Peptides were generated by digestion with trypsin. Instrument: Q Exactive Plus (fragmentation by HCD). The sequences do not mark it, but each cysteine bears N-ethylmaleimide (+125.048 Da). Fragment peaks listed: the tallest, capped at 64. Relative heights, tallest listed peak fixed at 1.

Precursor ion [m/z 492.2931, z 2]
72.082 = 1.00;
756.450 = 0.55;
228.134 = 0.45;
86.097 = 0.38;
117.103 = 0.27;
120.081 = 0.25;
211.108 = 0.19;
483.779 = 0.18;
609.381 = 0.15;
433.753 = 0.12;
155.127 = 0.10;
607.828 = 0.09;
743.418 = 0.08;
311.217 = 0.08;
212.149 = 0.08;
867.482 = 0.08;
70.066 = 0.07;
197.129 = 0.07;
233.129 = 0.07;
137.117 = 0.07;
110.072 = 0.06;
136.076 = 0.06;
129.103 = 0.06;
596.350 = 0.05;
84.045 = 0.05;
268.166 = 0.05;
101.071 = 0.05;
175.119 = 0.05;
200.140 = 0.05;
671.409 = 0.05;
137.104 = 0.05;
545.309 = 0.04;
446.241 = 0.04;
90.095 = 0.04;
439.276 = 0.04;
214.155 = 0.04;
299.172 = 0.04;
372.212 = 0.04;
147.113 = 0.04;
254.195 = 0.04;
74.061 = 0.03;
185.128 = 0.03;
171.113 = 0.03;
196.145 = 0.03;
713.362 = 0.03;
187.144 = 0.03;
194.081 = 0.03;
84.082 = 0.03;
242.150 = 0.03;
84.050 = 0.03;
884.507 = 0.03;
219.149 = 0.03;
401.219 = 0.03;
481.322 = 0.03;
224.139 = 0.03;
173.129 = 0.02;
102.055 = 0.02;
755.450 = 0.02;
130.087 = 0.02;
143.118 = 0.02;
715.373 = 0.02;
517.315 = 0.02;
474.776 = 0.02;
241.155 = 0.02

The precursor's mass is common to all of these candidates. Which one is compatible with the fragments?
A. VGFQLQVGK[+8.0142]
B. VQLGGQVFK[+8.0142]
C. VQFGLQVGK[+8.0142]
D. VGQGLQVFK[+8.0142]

VQFGLQVGK[+8.0142], labeled C. Ion matches (b and y): 6 for A, 4 for B, 9 for C and 2 for D.

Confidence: 99%
Matched peaks: immonium V = 72.082; immonium Q-17 = 84.045; immonium L/I = 86.097; immonium Q = 101.071; immonium F = 120.081; y1-18 = 137.117; int GL-28 = 143.118; y1 = 155.127; int GL = 171.113; a2 = 200.140; b2-17 = 211.108; y2 = 212.149; int LQ-28 = 214.155; b2 = 228.134; int LQ = 242.150; int GLQ = 299.172; y3 = 311.217; y4 = 439.276; int QFGL = 446.241; prec-17^2 = 483.779; a5 = 517.315; b5 = 545.309; y6 = 609.381; y7 = 756.450; y8-17 = 867.482; y8 = 884.507